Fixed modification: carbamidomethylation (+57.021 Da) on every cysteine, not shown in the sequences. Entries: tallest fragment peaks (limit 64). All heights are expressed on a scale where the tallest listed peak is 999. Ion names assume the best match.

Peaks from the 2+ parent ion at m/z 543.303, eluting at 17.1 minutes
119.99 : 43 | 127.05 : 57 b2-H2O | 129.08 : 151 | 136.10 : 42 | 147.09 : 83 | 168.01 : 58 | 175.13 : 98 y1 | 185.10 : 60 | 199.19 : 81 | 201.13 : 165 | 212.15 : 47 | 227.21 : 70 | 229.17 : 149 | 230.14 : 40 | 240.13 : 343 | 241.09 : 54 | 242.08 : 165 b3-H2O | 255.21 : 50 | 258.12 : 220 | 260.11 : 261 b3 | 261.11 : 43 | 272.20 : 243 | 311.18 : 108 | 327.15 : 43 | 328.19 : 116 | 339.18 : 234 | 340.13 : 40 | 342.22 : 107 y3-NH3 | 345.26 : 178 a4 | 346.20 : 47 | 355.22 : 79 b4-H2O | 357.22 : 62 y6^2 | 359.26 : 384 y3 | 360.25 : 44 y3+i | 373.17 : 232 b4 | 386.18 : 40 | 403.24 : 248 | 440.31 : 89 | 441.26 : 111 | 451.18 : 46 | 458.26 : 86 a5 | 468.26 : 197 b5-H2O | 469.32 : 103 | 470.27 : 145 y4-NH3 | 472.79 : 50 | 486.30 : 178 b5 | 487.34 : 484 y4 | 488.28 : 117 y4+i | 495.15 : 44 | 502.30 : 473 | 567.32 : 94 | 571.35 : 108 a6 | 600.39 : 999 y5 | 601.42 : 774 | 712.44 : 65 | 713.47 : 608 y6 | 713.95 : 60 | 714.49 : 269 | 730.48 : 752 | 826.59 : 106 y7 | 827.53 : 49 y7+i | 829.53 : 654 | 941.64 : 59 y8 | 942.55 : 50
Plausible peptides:
* GSDLLIQPSR - secure, 98%
Molecular formula: C46H80N14O16
Calculated mass: 1084.5877 Da
From protein: Glycosyl transferase group 1 (Nmar_0116, A9A155)
Position in protein: 237-246
Neutral mass: 1084.591 Da
Order not shown by the fragments: G1-S2, P8-S9

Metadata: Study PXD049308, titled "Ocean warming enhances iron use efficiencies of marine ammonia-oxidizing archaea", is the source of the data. The origin of the sample is Nitrosopumilus maritimus SCM1. The study asks how growth temperature and iron availability interact to shape iron requirements and iron use efficiency in the marine ammonia-oxidizing archaeon Nitrosopumilus maritimus SCM1. Cultures were grown at 23, 27 and 32 °C under low-iron (250 nM) and high-iron (1.25 µM) conditions, and whole-cell proteomes were compared. Experimental condition: strain: SCM1; material: whole cells; medium: trace metal clean medium with 1 mM ammonia. The proteins had been digested by trypsin. MS/MS acquired on Orbitrap Fusion. Low-resolution MS/MS; allow 0.5 m/z on fragment masses.